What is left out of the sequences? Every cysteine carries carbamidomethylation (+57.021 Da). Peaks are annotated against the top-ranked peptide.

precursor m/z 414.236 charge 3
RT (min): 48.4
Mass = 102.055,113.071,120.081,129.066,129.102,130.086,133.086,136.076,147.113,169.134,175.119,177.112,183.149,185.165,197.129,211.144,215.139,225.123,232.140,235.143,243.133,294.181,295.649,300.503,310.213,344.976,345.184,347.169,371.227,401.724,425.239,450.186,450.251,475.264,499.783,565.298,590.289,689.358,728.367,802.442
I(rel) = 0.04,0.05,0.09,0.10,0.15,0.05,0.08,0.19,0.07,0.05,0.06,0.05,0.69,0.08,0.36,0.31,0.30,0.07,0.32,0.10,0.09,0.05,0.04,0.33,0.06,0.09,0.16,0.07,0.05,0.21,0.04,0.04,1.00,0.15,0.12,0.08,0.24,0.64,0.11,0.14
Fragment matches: y1+ 175.119, y2+ 232.140, y3+ 347.169, y4+ 475.264, y5+ 590.289, y5++ 295.649, y6+ 689.358, y6++ 345.184, y7+ 802.442, y7++ 401.724, y8++ 450.251, y8+++ 300.503, y9++ 499.783, b2+ 243.133, b2-H2O+ 225.123, a1+ 102.055, a2+ 215.139, int(VP-CO) 169.134, int(PI-CO) 183.149, int(VP) 197.129, int(PI) 211.144, int(IVP) 310.213, int(PIVD) 425.239
Proposed sequence: EIVPIVDKDGR (0.99)
Modifications: none
Elemental formula: C54H93N15O18
Protein: RimM N-terminal domain-containing protein (AXG93_154s1740, A0A176VIJ4)
Protein positions: 257-267
Observed mass: 1239.686 Da
Residues whose order the peaks leave open: E1-I2

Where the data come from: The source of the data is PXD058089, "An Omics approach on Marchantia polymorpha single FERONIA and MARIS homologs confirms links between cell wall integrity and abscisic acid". Material from Marchantia polymorpha was analysed. Experimental condition: run type: fraction series; material: thallus with rhizoids; pooled conditions: Tak-1, Tak-2, Mpfer-1, Mpmri-1; extract: strong cation exchange fractionation; fraction: SCX fraction 6. Proteins were subjected to digestion with trypsin. Setup: Q Exactive Plus, HCD.